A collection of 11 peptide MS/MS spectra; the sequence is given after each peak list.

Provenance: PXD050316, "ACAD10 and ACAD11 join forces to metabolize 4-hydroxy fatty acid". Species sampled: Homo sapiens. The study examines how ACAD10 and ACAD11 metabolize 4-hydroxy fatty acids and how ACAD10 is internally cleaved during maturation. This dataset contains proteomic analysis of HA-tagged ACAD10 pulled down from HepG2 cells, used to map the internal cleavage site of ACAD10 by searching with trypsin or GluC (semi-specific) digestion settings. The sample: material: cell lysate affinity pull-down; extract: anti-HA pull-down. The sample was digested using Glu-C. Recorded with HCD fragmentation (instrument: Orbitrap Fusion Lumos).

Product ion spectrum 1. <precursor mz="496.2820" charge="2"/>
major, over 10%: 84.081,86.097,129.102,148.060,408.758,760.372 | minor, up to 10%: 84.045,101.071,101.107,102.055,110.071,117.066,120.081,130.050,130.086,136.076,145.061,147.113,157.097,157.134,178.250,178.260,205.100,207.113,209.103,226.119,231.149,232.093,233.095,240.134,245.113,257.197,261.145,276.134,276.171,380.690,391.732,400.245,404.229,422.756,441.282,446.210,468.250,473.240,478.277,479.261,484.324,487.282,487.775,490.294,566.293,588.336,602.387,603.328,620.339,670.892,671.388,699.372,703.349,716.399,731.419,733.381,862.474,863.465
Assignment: KFQKQALE
Chance of being right: 0.99
Could also be: nothing close
Bonds covered: 5 of 7
Measured neutral mass: 990.549 Da
Order not shown by the fragments: K4-A6
Explained peaks: 84.081 -> immonium K-NH3; 148.060 -> y1; 86.097 -> immonium L/I; 120.081 -> immonium F; 487.775 -> p-NH3 2+; 84.045 -> immonium E-H2O; 863.465 -> y7; 102.055 -> immonium E; 130.050 -> y1-H2O; 261.145 -> y2; 487.282 -> p-H2O 2+; 716.399 -> y6; 731.419 -> b6; 404.229 -> b3; 422.756 -> b7 2+; 276.171 -> b2; 441.282 -> internal KQAL; 588.336 -> y5; 101.107 -> a1; 101.071 -> immonium Q; 699.372 -> y6-NH3

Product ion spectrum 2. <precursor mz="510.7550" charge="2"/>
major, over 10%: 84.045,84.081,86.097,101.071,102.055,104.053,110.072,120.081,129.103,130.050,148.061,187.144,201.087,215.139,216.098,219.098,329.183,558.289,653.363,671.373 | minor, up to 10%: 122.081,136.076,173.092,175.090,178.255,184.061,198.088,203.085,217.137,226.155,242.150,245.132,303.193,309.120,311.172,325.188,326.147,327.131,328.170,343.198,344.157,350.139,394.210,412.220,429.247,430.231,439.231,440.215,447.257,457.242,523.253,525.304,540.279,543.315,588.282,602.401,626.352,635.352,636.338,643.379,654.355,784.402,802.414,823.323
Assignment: TLQSQLMAE
Chance of being right: 0.99
Could also be: nothing close
Bonds covered: 7 of 8
Measured neutral mass: 1019.495 Da
Order not shown by the fragments: T1-L2
Explained peaks: 148.061 -> y1; 219.098 -> y2; 104.053 -> immonium M; 187.144 -> a2; 86.097 -> immonium L/I; 671.373 -> b6; 130.050 -> y1-H2O; 84.045 -> immonium E-H2O; 101.071 -> immonium Q; 102.055 -> immonium E; 558.289 -> b5; 653.363 -> b6-H2O; 329.183 -> internal LQS; 216.098 -> internal QS; 201.087 -> y2-H2O; 215.139 -> b2; 540.279 -> b5-H2O; 203.085 -> internal MA; 412.220 -> b4-H2O; 343.198 -> b3; 344.157 -> internal QSQ; 242.150 -> internal LQ; 175.090 -> internal MA-CO; 350.139 -> y3; 457.242 -> internal LQSQ; 430.231 -> b4; 326.147 -> internal QSQ-H2O; 245.132 -> internal LM; 217.137 -> internal LM-CO; 802.414 -> b7; 784.402 -> b7-H2O; 311.172 -> internal LQS-H2O; 198.088 -> internal QS-H2O; 325.188 -> b3-H2O; 643.379 -> a6

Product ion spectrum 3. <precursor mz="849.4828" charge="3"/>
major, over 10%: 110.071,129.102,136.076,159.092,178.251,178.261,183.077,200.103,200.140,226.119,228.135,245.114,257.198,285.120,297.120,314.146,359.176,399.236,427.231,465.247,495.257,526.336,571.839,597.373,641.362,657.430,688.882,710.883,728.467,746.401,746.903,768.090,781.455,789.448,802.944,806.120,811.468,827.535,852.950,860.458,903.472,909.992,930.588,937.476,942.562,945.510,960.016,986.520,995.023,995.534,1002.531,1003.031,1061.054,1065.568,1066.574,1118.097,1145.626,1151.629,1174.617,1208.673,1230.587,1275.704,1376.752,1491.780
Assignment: KKAYVRLAPDYDALDVANKIGII
Chance of being right: 0.99
Could also be: nothing close
Bonds covered: 12 of 22
Measured neutral mass: 2545.427 Da
Order not shown by the fragments: A3-A8, P9-D10, Y11-D12, I20-G21
Explained peaks: 129.102 -> b2 2+; 860.458 -> b15 2+; 746.903 -> b13 2+ isotope; 746.401 -> b13 2+; 802.944 -> b14 2+; 909.992 -> b16 2+; 710.883 -> b12 2+; 945.510 -> b17 2+; 728.467 -> y7; 942.562 -> y9; 930.588 -> b8; 1003.031 -> b18 2+ isotope; 1145.626 -> y21 2+; 827.535 -> y8; 1002.531 -> b18 2+; 571.839 -> b10 2+; 1151.629 -> b21 2+; 1066.574 -> b19 2+; 657.430 -> y6; 257.198 -> b2; 136.076 -> immonium Y

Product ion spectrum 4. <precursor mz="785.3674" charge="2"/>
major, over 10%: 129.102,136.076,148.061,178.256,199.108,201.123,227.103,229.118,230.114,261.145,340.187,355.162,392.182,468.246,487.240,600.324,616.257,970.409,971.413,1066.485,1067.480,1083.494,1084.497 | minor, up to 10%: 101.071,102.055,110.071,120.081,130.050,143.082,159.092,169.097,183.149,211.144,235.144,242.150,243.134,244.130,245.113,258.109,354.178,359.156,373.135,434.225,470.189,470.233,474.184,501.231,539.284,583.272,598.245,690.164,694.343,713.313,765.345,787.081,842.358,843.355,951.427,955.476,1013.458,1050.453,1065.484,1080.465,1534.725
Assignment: AATQEDPEQLPELE
Chance of being right: 0.99
Could also be: nothing close
Bonds covered: 10 of 13
Measured neutral mass: 1568.720 Da
Order not shown by the fragments: Q4-E5, P11-E12
Explained peaks: 487.240 -> y4; 261.145 -> y2; 340.187 -> internal LPE; 148.061 -> y1; 355.162 -> b4-NH3; 616.257 -> b6; 468.246 -> internal PEQL; 600.324 -> y5; 1083.494 -> b10; 970.409 -> b9; 474.184 -> internal TQED; 359.156 -> internal TQE; 102.055 -> immonium E; 244.130 -> b3; 130.050 -> y1-H2O; 501.231 -> b5; 470.189 -> internal QEDP; 843.355 -> b8 isotope; 101.071 -> immonium Q; 354.178 -> b4-H2O; 598.245 -> b6-H2O; 842.358 -> b8; 694.343 -> internal PEQLPE; 143.082 -> b2; 243.134 -> y2-H2O; 713.313 -> b7; 373.135 -> internal QED; 1065.484 -> b10-H2O

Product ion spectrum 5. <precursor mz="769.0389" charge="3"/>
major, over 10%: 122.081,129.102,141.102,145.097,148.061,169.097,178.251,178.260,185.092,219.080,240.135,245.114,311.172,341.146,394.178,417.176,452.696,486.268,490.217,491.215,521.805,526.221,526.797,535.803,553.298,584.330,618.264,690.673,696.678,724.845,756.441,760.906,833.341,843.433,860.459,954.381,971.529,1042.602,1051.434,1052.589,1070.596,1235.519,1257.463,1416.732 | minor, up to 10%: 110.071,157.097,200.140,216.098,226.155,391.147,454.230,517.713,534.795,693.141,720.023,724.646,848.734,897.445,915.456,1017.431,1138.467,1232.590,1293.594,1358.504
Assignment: SQDLRATAKVPSPPDEHQEAE
Chance of being right: 0.90
Could also be: nothing close
Bonds covered: 9 of 20
Measured neutral mass: 2304.095 Da
Order not shown by the fragments: S1-Q2, D3-A8, P14-H17, Q18-A20
Explained peaks: 1070.596 -> b10; 535.803 -> b10 2+; 1051.434 -> y9; 526.221 -> y9 2+; 1235.519 -> y11; 971.529 -> b9; 843.433 -> b8; 618.264 -> y11 2+; 526.797 -> b10-H2O 2+; 1042.602 -> a10; 148.061 -> y1; 954.381 -> y8; 584.330 -> b11 2+; 1052.589 -> b10-H2O; 486.268 -> b9 2+; 1138.467 -> y10; 915.456 -> b17 2+; 216.098 -> b2; 110.071 -> immonium H

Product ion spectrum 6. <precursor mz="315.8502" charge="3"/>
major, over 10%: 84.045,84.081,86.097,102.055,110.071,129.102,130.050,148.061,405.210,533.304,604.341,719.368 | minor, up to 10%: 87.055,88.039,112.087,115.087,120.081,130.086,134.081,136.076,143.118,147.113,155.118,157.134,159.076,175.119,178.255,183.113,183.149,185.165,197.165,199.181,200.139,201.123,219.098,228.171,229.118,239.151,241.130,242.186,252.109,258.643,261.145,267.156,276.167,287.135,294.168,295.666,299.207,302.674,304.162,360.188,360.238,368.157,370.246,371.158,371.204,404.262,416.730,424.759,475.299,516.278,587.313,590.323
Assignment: ILDAKTRE
Chance of being right: 0.99
Could also be: nothing close
Bonds covered: 7 of 7
Measured neutral mass: 944.529 Da
Order not shown by the fragments: none
Explained peaks: 86.097 -> immonium L/I; 84.081 -> immonium K-NH3; 405.210 -> y3; 84.045 -> immonium E-H2O; 604.341 -> y5; 719.368 -> y6; 148.061 -> y1; 130.050 -> y1-H2O; 533.304 -> y4; 102.055 -> immonium E; 302.674 -> y5 2+; 229.118 -> internal LD; 360.188 -> y6 2+; 201.123 -> internal LD-CO; 200.139 -> internal AK; 258.643 -> y4-NH3 2+; 267.156 -> y4 2+; 199.181 -> a2; 304.162 -> y2; 112.087 -> immonium R-NH3; 416.730 -> y7 2+; 516.278 -> y4-NH3; 88.039 -> immonium D; 287.135 -> y2-NH3; 587.313 -> y5-NH3

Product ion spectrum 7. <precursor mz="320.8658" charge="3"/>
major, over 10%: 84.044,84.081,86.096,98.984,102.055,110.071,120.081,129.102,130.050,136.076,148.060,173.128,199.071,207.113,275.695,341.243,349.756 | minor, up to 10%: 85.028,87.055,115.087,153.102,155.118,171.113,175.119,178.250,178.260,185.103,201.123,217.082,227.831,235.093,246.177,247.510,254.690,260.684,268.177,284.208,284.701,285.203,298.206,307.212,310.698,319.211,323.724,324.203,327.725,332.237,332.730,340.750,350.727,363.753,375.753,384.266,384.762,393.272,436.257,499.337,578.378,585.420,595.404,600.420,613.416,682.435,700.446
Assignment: KRKLSLSE
Chance of being right: 0.98
Could also be: nothing close
Bonds covered: 4 of 7
Measured neutral mass: 959.576 Da
Order not shown by the fragments: K1-R2, K3-S5
Explained peaks: 130.050 -> y1-H2O; 84.044 -> immonium E-H2O; 86.096 -> immonium L/I; 84.081 -> immonium K-NH3; 102.055 -> immonium E; 148.060 -> y1; 217.082 -> y2-H2O; 285.203 -> b2; 235.093 -> y2; 268.177 -> b2-NH3; 613.416 -> b5; 363.753 -> b6 2+; 585.420 -> a5; 595.404 -> b5-H2O; 254.690 -> b4-H2O 2+; 307.212 -> b5 2+; 298.206 -> b5-H2O 2+

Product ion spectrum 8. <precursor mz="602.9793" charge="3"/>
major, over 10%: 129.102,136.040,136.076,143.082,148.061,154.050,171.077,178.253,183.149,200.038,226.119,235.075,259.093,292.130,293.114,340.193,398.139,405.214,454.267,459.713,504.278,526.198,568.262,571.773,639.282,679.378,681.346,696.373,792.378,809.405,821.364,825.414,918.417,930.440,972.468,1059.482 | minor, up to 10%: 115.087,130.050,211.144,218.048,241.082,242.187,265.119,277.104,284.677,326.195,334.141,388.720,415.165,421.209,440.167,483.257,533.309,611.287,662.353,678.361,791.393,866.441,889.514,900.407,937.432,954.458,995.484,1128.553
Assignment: KEPVPQPLPSDDTRVE
Chance of being right: 0.90
Could also be: nothing close
Bonds covered: 7 of 15
Measured neutral mass: 1805.916 Da
Order not shown by the fragments: K1-V4, P5-Q6, S10-D12, T13-V15
Explained peaks: 918.417 -> y8; 679.378 -> b6; 148.061 -> y1; 459.713 -> y8 2+; 454.267 -> b4; 340.193 -> b6 2+; 504.278 -> y4; 821.364 -> y7; 388.720 -> b7 2+; 1128.553 -> y10; 533.309 -> b5-H2O; 662.353 -> b6-NH3; 889.514 -> b8; 130.050 -> y1-H2O; 900.407 -> y8-H2O

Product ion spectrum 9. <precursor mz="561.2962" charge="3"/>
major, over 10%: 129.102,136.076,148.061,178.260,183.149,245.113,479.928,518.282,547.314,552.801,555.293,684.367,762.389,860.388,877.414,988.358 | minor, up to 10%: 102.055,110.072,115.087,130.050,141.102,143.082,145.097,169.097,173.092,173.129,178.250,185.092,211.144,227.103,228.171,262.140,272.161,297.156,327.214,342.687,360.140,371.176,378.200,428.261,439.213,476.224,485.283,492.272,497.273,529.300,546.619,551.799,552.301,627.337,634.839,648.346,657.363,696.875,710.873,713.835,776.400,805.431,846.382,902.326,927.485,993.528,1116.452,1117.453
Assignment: (+42.01)-AGSRGAGRTAAPSVRPE
Chance of being right: 0.90
Could also be: nothing close
Bonds covered: 5 of 16
Measured neutral mass: 1680.867 Da
Order not shown by the fragments: A1-R4, G5-R8, T9-A11, P12-R15
Explained peaks: 245.113 -> y2; 555.293 -> p-H2O 3+; 148.061 -> y1; 684.367 -> y6; 710.873 -> b15-NH3 2+; 776.400 -> y16-NH3 2+; 634.839 -> y13 2+; 143.082 -> a2; 130.050 -> y1-H2O; 378.200 -> b8 2+; 342.687 -> y6 2+; 102.055 -> immonium E; 227.103 -> y2-H2O

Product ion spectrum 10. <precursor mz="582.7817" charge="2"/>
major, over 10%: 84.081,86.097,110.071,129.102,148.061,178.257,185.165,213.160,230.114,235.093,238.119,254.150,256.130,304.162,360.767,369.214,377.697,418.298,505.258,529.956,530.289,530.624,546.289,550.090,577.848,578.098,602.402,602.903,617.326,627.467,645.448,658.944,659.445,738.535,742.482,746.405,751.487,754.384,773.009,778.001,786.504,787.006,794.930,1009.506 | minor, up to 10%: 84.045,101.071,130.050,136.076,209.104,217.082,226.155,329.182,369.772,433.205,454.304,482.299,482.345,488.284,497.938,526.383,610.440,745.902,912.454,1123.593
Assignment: LSQMQTQISE
Chance of being right: 0.90
Could also be: nothing close
Bonds covered: 3 of 9
Measured neutral mass: 1163.549 Da
Order not shown by the fragments: L1-Q3, M4-I8
Explained peaks: 86.097 -> immonium L/I; 235.093 -> y2; 148.061 -> y1; 912.454 -> b8-H2O; 101.071 -> immonium Q; 84.045 -> immonium E-H2O; 217.082 -> y2-H2O; 329.182 -> b3; 130.050 -> y1-H2O

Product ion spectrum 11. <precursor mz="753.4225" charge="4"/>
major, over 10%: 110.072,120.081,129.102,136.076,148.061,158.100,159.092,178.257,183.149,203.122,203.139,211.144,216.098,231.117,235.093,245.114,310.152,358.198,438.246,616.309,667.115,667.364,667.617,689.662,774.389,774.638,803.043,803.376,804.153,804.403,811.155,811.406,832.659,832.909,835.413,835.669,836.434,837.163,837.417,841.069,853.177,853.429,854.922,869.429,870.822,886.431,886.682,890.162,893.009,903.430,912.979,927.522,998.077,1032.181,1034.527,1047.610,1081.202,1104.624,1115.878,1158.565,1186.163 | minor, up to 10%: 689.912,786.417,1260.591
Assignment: MVLGPAAYNVPLPKKSIQSGPLKISSVSE
Chance of being right: 0.90
Could also be: nothing close
Bonds covered: 8 of 28
Measured neutral mass: 3009.661 Da
Order not shown by the fragments: M1-V2, L3-G4, P5-A7, V10-L12, P13-V27
Explained peaks: 203.122 -> a2; 231.117 -> b2; 235.093 -> y2; 148.061 -> y1; 893.009 -> y17 2+; 1186.163 -> y22 2+; 870.822 -> y25 3+; 1104.624 -> y21 2+; 136.076 -> immonium Y; 927.522 -> y27 3+; 1047.610 -> y20 2+; 616.309 -> internal PAAYNV